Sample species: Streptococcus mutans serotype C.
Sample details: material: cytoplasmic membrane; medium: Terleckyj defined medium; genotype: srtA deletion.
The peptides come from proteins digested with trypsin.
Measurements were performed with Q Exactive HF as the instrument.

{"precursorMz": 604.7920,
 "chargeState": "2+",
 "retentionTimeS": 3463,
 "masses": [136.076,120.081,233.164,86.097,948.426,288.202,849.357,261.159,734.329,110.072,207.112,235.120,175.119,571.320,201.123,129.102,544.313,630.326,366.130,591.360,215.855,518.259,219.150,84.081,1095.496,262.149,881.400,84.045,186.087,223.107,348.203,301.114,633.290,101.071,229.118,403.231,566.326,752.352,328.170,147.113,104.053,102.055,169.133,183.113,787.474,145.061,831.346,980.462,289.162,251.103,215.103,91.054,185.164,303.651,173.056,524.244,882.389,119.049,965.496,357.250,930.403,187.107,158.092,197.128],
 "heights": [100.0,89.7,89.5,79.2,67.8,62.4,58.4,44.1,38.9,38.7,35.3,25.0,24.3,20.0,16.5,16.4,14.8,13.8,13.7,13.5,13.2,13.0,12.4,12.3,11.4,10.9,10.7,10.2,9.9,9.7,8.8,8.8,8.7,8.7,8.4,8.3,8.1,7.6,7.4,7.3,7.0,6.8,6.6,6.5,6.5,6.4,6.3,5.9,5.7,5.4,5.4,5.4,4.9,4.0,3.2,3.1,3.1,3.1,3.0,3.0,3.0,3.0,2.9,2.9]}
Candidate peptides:
1. LFVDTDDDIR - 99%
Molecular formula: C52H81N13O20; Precursor error: -2.2 ppm; Matched intensity: 52%; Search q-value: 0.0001; Protein match: Uridine kinase (udk, Q8DTG1); Protein positions: 129-138; Protein's organism: Streptococcus mutans; Neutral mass: 1207.569 Da; Residues the ladder does not order: none
Peak assignments: 175.119: y1 +R, 288.202: y2 +I, 403.231: y3 +D, 518.259: y4 +D, 633.290: y5 +D, 734.329: y6 +T, 849.357: y7 +D, 948.426: y8 +V, 1095.496: y9 +F, 261.159: b2 +LF, 158.092: y1-NH3, 831.346: y7-H2O, 233.164: a2, 187.107: int. VD-CO, 215.103: int. VD, 86.097: imm. L/I, 120.081: imm. F
Further peaks fit a co-eluting peptide: EVVEEVFDSR, 2+, precursor 604.79. Ions: 229.118: b2, 262.149: y2, 524.244: y4, 752.352: y6, 881.400: y7, 980.462: y8